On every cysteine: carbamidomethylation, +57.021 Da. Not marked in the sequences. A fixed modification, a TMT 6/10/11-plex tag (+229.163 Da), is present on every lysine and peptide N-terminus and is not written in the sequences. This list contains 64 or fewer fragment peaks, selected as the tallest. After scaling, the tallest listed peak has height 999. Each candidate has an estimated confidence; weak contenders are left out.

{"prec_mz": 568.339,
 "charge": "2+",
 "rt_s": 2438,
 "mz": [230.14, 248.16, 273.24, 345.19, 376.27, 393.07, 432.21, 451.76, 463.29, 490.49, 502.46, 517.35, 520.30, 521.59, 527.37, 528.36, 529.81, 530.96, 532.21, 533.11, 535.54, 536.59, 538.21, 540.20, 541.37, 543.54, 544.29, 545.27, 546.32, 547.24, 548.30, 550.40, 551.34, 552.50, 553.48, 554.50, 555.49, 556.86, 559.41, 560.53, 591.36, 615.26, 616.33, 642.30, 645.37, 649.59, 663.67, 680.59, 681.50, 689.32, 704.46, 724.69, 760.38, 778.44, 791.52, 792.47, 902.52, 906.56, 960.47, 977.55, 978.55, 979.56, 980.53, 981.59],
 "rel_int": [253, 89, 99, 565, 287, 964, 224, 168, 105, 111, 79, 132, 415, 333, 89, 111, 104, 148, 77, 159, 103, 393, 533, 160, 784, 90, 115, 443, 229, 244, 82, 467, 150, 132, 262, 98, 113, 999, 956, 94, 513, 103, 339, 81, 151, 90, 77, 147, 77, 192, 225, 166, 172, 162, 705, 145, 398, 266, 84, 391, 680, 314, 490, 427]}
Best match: DSLAGSK [0.99]
Modified residues: only the fixed ones | Formula: C43[13C]8H88N10[15N]2O16 | Share of listed intensity explained: 32% | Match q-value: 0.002 | Source protein: Biorientation of chromosomes in cell division protein 1-like 1 (Bod1l, E9Q6J5) | Position in protein: 2024-2030 | Order taken from the database: none
Fragment matches:
y1	376.27
y2	463.29
y3	520.30
y4	591.36
y5	704.46
y6	791.52
b1	345.19
b2	432.21
b3	545.27
b4	616.33
b6	760.38
y3-H2O	502.46
b3-H2O	527.37
a3	517.35
a5	645.37
precursor-H2O^2	559.41
y6 M+1	792.47

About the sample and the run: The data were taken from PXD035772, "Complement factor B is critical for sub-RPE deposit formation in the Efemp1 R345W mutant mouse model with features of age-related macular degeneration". The sample was obtained from Mus musculus. The study tests whether alternative complement pathway factor B (Cfb) is needed for sub-RPE deposit formation in Efemp1 R345W knock-in mice, a model with features of age-related macular degeneration. Eye proteomes from aged mice of different genotypes were compared by TMT11 multiplexed quantitative proteomics. All runs are fractions of one pooled labelled sample. The digesting enzyme was trypsin. The instrument in this experiment was Orbitrap Fusion Lumos; ions were fragmented by CID. MS2 resolution: low (0.5 m/z tolerance).